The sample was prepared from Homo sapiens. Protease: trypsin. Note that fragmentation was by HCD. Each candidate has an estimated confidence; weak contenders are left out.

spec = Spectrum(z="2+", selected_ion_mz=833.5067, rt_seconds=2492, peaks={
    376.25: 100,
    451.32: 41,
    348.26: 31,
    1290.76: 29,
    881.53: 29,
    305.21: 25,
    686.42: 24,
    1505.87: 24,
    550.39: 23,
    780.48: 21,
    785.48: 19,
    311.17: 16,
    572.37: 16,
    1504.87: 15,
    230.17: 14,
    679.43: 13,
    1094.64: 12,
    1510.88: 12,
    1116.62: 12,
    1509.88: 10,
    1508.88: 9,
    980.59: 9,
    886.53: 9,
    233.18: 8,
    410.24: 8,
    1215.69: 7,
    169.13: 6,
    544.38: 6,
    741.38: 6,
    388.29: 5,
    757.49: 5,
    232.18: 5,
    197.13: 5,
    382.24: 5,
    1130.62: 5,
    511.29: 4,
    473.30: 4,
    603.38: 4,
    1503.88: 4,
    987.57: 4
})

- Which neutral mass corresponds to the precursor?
  By the relation M = (m/z − 1.00728) × 2, M is 1664.999 Da.

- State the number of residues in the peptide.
  Residue count: 10.

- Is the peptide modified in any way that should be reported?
  Yes, specifically a TMTpro tag on the N-terminus and a TMTpro tag on K10.

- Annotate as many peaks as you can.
  376.25 [b1], 451.32 [y1], 348.26 [a1], 1290.76 [y9], 881.53 [y5], 305.21 [tag ion], 686.42 [b4], 550.39 [y2], 780.48 [y4], 785.48 [b5], 311.17 [int(PVN)], 572.37 [b3], 679.43 [y3], 1094.64 [y7], 1116.62 [b8], 980.59 [y6], 886.53 [b6], 410.24 [int(PVNV)], 1215.69 [b9], 169.13 [int(PV-CO)], 544.38 [a3], 757.49 [a5], 197.13 [int(PV)], 511.29 [int(PVNVT)], 473.30 [b2], 987.57 [b7]

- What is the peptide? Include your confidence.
  (+304.21)-APVNVTTEVK(+304.21)
Posterior probability: 0.99
Competing matches: none found